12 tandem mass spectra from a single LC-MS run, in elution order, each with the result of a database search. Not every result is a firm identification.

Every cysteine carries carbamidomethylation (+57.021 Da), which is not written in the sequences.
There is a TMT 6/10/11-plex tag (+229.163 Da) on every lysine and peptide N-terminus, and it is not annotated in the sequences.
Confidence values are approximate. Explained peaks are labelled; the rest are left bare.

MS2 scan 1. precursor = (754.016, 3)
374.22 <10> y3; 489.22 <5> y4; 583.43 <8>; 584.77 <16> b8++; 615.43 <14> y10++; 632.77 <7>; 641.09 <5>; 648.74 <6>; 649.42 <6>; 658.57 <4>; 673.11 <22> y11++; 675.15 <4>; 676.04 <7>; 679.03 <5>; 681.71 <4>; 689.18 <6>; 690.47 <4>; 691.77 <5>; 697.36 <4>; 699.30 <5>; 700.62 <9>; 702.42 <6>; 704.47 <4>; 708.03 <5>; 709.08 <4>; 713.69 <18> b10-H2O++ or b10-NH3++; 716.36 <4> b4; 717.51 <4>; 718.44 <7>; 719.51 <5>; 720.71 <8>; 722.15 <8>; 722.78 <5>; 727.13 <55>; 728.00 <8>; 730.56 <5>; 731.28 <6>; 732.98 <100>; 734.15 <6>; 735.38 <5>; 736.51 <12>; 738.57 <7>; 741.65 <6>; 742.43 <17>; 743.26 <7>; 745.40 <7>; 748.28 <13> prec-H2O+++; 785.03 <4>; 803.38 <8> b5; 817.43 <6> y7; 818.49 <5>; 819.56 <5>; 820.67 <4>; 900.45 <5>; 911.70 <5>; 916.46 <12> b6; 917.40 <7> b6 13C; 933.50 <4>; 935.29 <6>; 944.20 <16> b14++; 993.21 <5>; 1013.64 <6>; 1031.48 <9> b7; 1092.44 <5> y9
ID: DENQSIN(deam)HQM(ox)AQEDAQR
Posterior probability: 0.95
Calculated monoisotopic mass: 2259.0025 Da | Backbone bonds with an ion: 8 of 16 | Precursor neutral mass: 2259.026 Da

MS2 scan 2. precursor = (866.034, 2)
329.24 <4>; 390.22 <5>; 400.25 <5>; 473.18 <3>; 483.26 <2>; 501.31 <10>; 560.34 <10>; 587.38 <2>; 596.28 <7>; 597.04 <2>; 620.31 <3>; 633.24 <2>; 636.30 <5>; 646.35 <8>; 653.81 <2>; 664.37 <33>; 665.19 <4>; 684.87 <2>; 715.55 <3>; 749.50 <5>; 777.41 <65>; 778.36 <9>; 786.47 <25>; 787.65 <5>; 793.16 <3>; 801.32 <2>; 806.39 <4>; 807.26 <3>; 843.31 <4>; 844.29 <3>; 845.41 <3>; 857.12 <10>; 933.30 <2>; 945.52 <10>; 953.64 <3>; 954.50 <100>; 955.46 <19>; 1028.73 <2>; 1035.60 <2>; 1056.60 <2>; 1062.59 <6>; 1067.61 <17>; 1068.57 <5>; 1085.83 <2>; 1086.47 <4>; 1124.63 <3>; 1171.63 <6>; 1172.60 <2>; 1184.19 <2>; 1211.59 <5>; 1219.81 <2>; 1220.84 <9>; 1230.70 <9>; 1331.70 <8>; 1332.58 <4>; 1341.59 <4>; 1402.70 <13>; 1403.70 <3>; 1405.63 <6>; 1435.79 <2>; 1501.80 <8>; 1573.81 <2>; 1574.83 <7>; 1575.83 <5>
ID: unassigned
Precursor neutral mass: 1730.053 Da

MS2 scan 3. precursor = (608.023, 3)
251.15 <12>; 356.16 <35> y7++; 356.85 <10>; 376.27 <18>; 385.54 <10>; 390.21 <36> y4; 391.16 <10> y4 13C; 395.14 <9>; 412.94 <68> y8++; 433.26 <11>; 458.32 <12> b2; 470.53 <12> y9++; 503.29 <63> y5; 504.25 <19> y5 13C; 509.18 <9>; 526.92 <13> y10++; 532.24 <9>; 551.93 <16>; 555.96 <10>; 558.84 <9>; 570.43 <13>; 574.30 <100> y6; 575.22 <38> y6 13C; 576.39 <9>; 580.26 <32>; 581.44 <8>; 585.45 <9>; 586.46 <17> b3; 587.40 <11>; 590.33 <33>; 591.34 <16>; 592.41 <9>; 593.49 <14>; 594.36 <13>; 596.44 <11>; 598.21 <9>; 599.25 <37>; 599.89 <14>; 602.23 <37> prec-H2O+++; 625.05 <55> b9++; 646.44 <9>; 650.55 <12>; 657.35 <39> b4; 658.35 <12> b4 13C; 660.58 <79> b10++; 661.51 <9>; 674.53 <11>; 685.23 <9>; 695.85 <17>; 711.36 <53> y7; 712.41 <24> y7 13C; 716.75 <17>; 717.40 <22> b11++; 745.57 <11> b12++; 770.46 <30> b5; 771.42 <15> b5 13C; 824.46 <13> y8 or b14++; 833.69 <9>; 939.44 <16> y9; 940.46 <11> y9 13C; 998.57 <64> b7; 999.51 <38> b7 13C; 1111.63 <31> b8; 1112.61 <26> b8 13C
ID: LN(deam)QALLDLHALGSAR
Posterior probability: 0.95
Calculated monoisotopic mass: 1821.0311 Da | Backbone bonds with an ion: 11 of 14 | Precursor neutral mass: 1821.047 Da

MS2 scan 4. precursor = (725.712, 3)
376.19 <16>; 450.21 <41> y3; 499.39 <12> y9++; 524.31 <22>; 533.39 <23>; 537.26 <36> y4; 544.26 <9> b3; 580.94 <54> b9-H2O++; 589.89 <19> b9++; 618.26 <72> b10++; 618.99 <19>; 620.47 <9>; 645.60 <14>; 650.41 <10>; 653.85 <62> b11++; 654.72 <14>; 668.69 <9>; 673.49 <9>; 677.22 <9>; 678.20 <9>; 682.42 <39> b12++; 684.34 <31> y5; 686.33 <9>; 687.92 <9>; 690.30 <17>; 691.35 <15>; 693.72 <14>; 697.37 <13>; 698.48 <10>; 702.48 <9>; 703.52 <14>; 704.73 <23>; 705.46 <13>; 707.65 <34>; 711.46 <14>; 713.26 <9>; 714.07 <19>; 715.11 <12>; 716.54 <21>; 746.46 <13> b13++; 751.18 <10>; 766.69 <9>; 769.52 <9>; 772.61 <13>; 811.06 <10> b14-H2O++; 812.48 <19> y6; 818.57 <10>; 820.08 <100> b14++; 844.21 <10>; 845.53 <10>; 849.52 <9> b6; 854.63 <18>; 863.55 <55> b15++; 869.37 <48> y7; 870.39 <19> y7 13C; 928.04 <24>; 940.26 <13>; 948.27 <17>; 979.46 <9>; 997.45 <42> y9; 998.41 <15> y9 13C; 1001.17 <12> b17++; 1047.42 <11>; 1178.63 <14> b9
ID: NSLFTGDTLGAGQFSFQR
Posterior probability: 0.99
Calculated monoisotopic mass: 2174.0959 Da | Backbone bonds with an ion: 10 of 17 | Precursor neutral mass: 2174.114 Da

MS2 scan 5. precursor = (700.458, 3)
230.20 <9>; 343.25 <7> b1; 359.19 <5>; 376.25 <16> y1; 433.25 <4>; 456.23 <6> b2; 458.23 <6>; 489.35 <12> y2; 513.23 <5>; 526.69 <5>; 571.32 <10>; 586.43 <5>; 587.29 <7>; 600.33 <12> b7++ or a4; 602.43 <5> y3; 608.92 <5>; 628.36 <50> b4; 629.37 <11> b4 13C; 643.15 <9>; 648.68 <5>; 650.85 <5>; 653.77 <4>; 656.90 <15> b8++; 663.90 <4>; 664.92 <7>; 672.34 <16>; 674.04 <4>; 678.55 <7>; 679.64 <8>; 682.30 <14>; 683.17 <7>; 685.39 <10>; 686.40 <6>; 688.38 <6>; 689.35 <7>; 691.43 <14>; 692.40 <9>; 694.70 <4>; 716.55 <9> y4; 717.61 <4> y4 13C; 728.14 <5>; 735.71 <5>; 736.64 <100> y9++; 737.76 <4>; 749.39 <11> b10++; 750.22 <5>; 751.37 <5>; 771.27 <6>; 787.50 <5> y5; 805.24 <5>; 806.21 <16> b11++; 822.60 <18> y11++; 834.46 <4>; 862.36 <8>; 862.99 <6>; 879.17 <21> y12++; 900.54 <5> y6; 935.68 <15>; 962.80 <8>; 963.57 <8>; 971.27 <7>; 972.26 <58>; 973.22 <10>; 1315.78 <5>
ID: LLGDAKE(me)LANILK
Posterior probability: 0.85
Could also be: something unlisted 0.15
Calculated monoisotopic mass: 2098.3334 Da | Backbone bonds with an ion: 9 of 12 | Precursor neutral mass: 2098.352 Da

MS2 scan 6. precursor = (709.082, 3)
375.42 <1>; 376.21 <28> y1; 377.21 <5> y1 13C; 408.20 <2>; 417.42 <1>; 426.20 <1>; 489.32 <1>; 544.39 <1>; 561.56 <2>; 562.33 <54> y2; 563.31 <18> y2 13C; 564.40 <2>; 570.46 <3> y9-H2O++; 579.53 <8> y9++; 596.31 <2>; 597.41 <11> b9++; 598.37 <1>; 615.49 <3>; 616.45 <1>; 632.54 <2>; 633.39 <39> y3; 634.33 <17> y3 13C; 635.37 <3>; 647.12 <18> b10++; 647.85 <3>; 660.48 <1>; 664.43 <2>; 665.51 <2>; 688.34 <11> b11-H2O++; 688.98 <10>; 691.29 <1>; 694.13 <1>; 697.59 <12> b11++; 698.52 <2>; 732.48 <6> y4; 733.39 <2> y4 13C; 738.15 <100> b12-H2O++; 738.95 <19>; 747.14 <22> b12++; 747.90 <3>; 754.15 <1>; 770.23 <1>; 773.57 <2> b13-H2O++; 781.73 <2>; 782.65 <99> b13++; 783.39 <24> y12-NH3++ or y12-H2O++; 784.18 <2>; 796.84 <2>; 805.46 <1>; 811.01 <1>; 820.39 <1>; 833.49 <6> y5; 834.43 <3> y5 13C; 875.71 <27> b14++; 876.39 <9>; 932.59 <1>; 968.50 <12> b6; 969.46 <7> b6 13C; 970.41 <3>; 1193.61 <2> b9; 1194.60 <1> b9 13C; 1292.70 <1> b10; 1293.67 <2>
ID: LISDFYPGAVTVAWK
Posterior probability: 0.99
Calculated monoisotopic mass: 2124.2025 Da | Backbone bonds with an ion: 7 of 14 | Precursor neutral mass: 2124.224 Da | Peptide ends: one end was not made by the enzyme

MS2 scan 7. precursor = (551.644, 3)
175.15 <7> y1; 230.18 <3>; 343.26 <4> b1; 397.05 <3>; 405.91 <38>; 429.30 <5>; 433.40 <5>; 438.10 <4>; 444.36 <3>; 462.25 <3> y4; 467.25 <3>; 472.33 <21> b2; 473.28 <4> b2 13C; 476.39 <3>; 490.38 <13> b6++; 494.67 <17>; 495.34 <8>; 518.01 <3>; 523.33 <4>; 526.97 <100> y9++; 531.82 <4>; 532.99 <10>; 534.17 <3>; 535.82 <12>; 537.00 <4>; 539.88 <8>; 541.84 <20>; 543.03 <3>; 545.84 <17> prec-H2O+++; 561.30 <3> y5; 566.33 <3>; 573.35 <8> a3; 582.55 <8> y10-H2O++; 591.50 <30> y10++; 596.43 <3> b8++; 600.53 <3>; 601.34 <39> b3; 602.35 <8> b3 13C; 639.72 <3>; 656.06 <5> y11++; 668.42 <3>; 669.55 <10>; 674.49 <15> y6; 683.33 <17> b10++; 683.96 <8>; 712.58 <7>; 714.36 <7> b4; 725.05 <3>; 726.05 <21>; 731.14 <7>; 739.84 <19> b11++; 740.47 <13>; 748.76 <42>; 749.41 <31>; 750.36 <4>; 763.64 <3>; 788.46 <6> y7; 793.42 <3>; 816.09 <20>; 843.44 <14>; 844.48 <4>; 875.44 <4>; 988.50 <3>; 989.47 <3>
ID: LEELENLVSSLR + a sodium ion in place of a proton (+21.982 Da) (site open)
Posterior probability: 0.90
Precursor neutral mass: 1651.910 Da

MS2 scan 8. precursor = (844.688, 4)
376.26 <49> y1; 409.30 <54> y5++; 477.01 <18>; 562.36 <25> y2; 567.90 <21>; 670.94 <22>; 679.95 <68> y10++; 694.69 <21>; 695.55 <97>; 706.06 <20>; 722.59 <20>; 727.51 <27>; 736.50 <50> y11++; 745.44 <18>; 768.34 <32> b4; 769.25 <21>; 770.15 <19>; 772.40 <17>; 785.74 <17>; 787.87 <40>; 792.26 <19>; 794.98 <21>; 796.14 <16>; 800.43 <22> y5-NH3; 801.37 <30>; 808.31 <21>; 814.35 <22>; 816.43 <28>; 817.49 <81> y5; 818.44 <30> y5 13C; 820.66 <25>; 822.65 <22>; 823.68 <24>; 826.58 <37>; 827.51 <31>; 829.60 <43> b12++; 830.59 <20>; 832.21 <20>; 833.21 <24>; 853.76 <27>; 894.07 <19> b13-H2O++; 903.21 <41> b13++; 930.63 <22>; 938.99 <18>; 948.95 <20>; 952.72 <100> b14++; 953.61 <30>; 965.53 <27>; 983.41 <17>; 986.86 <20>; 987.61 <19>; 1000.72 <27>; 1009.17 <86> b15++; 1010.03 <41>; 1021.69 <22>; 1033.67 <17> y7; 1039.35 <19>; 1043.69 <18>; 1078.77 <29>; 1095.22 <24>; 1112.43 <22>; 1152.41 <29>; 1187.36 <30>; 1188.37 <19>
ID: EVYM(ox)PSSIFQDDFVIPDISEPGTWK via the M+1 peak
Posterior probability: 0.80
Could also be: EVYMP(ox)SSIFQDDFVIPDISEPGTWK via the M+1 peak 0.05
Same sequence; the site is what is uncertain.
Precursor neutral mass: 3374.723 Da (M+1 peak)

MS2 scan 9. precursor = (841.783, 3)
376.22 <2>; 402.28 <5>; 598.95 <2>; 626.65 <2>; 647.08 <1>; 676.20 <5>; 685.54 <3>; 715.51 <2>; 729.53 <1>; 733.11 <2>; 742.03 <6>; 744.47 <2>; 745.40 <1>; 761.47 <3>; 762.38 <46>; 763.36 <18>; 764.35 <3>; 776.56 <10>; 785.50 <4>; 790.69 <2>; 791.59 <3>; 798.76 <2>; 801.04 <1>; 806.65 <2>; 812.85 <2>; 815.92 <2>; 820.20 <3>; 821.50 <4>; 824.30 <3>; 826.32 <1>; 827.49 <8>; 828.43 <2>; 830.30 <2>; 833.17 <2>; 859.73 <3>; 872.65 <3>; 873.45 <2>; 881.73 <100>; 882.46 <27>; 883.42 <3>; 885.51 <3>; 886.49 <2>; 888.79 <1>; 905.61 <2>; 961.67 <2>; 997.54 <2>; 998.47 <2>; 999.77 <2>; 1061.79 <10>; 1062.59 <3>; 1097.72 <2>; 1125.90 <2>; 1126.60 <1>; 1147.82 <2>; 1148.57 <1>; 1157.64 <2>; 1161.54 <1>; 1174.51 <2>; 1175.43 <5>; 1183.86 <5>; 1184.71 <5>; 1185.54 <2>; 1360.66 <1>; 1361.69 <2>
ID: unidentified
Precursor neutral mass: 2522.327 Da

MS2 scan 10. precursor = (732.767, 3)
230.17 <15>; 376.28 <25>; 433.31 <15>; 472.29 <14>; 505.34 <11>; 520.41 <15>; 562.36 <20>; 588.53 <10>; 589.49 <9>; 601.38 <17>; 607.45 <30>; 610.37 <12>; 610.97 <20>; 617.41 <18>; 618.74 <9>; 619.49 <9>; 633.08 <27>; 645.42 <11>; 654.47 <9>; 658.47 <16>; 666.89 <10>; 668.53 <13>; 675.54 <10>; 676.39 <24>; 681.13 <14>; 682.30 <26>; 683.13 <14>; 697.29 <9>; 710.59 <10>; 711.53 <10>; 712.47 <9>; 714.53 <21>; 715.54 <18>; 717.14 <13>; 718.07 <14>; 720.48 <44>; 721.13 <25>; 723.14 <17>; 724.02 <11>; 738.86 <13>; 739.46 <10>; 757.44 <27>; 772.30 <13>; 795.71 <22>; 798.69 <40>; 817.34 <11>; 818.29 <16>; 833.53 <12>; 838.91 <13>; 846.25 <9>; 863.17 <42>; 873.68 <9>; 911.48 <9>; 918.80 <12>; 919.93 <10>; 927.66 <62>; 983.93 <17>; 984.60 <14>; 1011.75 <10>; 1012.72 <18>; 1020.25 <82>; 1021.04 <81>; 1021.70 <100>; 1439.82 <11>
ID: unidentified
Precursor neutral mass: 2195.279 Da

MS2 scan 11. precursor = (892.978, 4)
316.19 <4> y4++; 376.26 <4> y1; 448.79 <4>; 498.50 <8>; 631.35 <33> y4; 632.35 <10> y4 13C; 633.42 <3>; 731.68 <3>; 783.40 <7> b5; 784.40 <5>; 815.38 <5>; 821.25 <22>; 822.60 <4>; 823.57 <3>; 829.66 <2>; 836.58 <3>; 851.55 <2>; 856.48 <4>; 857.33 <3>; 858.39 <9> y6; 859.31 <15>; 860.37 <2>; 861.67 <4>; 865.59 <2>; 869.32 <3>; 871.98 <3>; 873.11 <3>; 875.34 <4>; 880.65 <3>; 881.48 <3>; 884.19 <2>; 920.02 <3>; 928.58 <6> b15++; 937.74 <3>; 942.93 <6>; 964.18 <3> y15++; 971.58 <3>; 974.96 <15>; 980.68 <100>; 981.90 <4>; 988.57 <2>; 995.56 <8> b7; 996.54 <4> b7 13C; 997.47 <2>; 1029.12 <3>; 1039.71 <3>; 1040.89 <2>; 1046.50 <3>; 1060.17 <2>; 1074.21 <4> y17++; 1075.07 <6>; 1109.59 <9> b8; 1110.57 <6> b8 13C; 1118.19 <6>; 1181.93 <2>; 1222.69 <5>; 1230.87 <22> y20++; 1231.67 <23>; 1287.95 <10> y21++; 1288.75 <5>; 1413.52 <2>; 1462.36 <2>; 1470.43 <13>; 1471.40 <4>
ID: VYGSFLVNPESGYNVSLLYDLENLPASK with a sodium ion in place of a proton (+21.982 Da) (unlocalised)
Posterior probability: 0.40
Could also be: something unlisted 0.60
Precursor neutral mass: 3567.883 Da

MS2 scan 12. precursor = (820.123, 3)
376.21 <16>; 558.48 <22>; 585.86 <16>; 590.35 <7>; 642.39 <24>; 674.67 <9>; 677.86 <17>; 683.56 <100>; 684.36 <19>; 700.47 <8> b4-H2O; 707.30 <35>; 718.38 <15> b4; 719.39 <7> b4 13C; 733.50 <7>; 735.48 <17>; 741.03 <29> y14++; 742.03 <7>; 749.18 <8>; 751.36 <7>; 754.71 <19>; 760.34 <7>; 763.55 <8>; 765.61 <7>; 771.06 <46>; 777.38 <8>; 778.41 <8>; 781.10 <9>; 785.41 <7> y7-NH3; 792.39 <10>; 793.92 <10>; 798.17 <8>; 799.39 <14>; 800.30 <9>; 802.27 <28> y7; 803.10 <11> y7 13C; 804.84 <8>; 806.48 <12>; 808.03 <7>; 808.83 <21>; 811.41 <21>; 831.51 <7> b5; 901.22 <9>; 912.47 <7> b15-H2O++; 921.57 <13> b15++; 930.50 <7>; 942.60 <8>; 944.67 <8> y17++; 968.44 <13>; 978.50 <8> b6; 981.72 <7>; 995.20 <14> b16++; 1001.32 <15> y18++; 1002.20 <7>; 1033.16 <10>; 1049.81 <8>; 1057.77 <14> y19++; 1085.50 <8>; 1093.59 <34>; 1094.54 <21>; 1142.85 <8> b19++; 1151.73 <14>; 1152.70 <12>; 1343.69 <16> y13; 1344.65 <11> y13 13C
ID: DILFLFDGSANLVGQFPVVR + a sodium ion in place of a proton (+21.982 Da) (site open)
Posterior probability: 0.40
Could also be: something unlisted 0.60
Precursor neutral mass: 2457.347 Da

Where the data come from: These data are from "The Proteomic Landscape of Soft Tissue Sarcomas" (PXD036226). This one is from Homo sapiens. Proteomic profiling of formalin-fixed paraffin-embedded tumour specimens from 321 soft tissue sarcoma patients across 11 histological subtypes, to find molecular subgroups and prognostic signatures. Samples were multiplexed with TMT 11-plex alongside a pooled reference channel and fractionated, so each run holds a mix of patients. FFPE deparaffinisation, heat lysis, FASP trypsin digestion, TMT 11-plex labelling with pooled reference (131C), high-pH reversed-phase fractionation into 10 fractions, nanoLC on C18 50 cm, Orbitrap Fusion Lumos SPS-MS3. Recorded for this sample: material: formalin-fixed paraffin-embedded tumour tissue; clinical group: soft tissue sarcoma; mixed: 10 sarcoma patient samples plus pooled reference; fraction: high-pH fraction 05. Protease used: trypsin. Spectra from Orbitrap Fusion Lumos, fragmentation method CID. Fragment m/z values are accurate only to about 0.5.